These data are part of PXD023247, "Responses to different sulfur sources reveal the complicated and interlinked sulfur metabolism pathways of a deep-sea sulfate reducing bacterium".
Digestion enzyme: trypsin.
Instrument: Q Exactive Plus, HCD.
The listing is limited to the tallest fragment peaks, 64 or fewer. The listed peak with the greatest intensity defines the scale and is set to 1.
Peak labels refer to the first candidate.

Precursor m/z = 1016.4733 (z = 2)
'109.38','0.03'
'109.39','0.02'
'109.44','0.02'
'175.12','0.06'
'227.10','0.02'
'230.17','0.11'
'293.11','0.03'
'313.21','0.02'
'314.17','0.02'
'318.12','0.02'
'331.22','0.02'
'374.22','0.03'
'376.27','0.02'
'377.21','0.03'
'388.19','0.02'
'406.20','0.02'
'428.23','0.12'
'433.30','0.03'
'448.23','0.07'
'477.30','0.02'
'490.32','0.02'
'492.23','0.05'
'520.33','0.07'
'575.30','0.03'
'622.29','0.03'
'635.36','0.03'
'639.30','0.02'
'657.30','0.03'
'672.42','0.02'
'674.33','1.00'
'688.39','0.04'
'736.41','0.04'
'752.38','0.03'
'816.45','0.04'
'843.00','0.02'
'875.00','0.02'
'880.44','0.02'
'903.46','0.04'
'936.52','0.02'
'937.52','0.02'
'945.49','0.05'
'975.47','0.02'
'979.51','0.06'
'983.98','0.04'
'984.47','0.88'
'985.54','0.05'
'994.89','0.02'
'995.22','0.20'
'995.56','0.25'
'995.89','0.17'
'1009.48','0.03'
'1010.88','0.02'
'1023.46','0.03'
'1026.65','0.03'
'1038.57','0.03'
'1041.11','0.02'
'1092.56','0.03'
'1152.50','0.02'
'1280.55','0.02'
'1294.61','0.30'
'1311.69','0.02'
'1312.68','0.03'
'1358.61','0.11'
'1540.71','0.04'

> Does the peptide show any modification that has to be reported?
Yes, it has a TMT 6/10/11-plex tag on the N-terminus, oxidation on M1 and carbamidomethylation on C13.

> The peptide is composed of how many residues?
Number of residues: 14.

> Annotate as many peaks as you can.
175.12  y1
230.17  intact tag
318.12  y2-NH3
377.21  b1
428.23  b2-CH4SO
448.23  y3
492.23  b2
575.30  b3-CH4SO
639.30  b3
657.30  y5-NH3
674.33  y5
688.39  b4-CH4SO
752.38  b4
816.45  b5-CH4SO
880.44  b5
945.49  b6-CH4SO
984.47  precursor-CH4SO(2+)
1009.48  b6
1023.46  y8
1092.56  b7-CH4SO
1152.50  y9
1280.55  y10
1294.61  b9-CH4SO
1358.61  b9
1540.71  y12

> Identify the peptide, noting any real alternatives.
1) [TMT6plex]-M[Oxidation]DFLQEFSDPELC[Carbamidomethyl]R	99%

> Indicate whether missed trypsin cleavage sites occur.
There are none.

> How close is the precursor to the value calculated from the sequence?
Using the theoretical m/z of 1016.4713, one obtains an error of +2.0 ppm.